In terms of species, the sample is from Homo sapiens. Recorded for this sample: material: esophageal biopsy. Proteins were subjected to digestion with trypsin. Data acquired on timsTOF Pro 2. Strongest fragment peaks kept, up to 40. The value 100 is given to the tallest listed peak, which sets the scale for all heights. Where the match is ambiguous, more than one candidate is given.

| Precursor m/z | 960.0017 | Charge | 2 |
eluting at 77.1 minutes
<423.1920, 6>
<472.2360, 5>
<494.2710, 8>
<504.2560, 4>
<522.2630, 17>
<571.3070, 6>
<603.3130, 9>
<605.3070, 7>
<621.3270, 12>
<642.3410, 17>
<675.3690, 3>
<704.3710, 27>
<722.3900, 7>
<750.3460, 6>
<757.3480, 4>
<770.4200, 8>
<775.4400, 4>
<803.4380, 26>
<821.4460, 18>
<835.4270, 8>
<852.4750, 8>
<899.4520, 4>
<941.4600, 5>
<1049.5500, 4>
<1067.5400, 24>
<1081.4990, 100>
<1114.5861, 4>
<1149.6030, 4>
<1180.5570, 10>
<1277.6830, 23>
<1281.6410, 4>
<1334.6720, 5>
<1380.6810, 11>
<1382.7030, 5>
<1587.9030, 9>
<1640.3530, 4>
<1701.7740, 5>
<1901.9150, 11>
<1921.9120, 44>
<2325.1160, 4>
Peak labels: y7 (770.4200), y8 (899.4520), y10 (1067.5400), y12 (1277.6830), b5 (571.3070), b6 (642.3410), b8 (852.4750), b11 (1149.6030)
Sequence: TLVQEAPIPAEPGALQER 0.75
Precursor neutral mass: 1917.989 Da